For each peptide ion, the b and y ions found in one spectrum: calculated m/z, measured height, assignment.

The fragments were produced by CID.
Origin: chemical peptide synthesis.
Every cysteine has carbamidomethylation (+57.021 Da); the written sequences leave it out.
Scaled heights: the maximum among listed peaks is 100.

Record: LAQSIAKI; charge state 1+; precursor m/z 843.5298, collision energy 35
260.197 = 6 y2,
313.187 = 39 b3,
331.234 = 35 y3,
400.219 = 50 b4,
444.318 = 10 y4,
513.303 = 64 b5,
531.350 = 34 y5,
584.340 = 100 b6,
659.409 = 41 y6,
712.435 = 73 b7,
730.446 = 81 y7

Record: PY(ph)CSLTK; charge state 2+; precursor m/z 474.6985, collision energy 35
147.113 = 40 y1,
248.160 = 73 y2,
304.657 = 3 y5 2+,
341.090 = 91 b2,
426.172 = 8 y6 2+,
448.277 = 35 y4,
501.120 = 59 b3,
588.152 = 57 b4,
608.307 = 100 y5,
701.236 = 91 b5,
802.284 = 47 b6,
851.337 = 44 y6

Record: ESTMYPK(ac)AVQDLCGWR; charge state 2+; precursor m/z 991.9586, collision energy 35
418.220 = 6 y3,
449.170 = 1 b4,
578.250 = 8 y4,
612.233 = 7 b5,
686.346 = 33 y11 2+,
691.334 = 8 y5,
767.877 = 19 y12 2+,
806.361 = 11 y6,
833.397 = 3 y13 2+,
879.392 = 4 b7,
883.921 = 5 y14 2+,
927.437 = 4 y15 2+,
934.420 = 21 y7,
950.429 = 5 b8,
1033.488 = 16 y8,
1049.497 = 5 b9,
1104.526 = 18 y9,
1177.556 = 4 b10,
1274.631 = 3 y10,
1292.583 = 2 b11,
1371.684 = 100 y11,
1405.667 = 4 b12,
1534.747 = 12 y12,
1565.697 = 3 b13,
1808.798 = 5 b15

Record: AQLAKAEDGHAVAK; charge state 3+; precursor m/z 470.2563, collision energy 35
200.103 = 13 b2,
313.187 = 5 b3,
384.224 = 1 b4,
413.706 = 1 y8 2+,
513.272 = 10 y10 2+,
548.791 = 41 y11 2+,
596.309 = 5 b12 2+,
605.333 = 100 y12 2+

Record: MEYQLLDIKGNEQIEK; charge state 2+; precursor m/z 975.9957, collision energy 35
389.239 = 6 y3,
424.154 = 9 b3,
473.254 = 2 y8 2+,
517.298 = 11 y4,
529.796 = 2 y9 2+,
552.212 = 11 b4,
567.797 = 1 b9 2+,
587.309 = 2 y10 2+,
643.851 = 2 y11 2+,
646.341 = 5 y5,
653.329 = 3 b11 2+,
665.296 = 21 b5,
700.393 = 7 y12 2+,
717.850 = 3 b12 2+,
760.384 = 10 y6,
764.422 = 13 y13 2+,
778.380 = 18 b6,
781.880 = 7 b13 2+,
817.405 = 100 y7,
838.422 = 3 b14 2+,
845.954 = 69 y14 2+,
893.407 = 37 b7,
902.943 = 1 b15 2+,
910.475 = 7 y15 2+,
945.500 = 68 y8,
1006.491 = 22 b8,
1058.584 = 86 y9,
1134.586 = 2 b9,
1173.611 = 81 y10,
1191.608 = 4 b10,
1286.695 = 61 y11,
1305.651 = 5 b11,
1399.779 = 26 y12,
1434.693 = 12 b12,
1527.838 = 3 y13,
1562.752 = 7 b13,
1675.836 = 10 b14,
1690.901 = 2 y14,
1804.879 = 5 b15

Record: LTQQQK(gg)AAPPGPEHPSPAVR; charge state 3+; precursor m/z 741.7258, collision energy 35
382.214 = 1 y7 2+,
495.262 = 2 y9 2+,
523.773 = 3 y10 2+,
572.299 = 3 y11 2+,
599.315 = 2 b5,
620.825 = 100 y12 2+,
626.362 = 8 y6,
656.344 = 12 y13 2+,
691.862 = 11 y14 2+,
730.878 = 2 b13 2+,
763.421 = 2 y7,
799.408 = 3 b14 2+,
812.931 = 8 y15 2+,
841.453 = 3 b6,
876.961 = 4 y16 2+,
912.490 = 2 b7,
940.990 = 4 y17 2+,
983.527 = 15 b8,
1143.591 = 2 y11,
1240.643 = 2 y12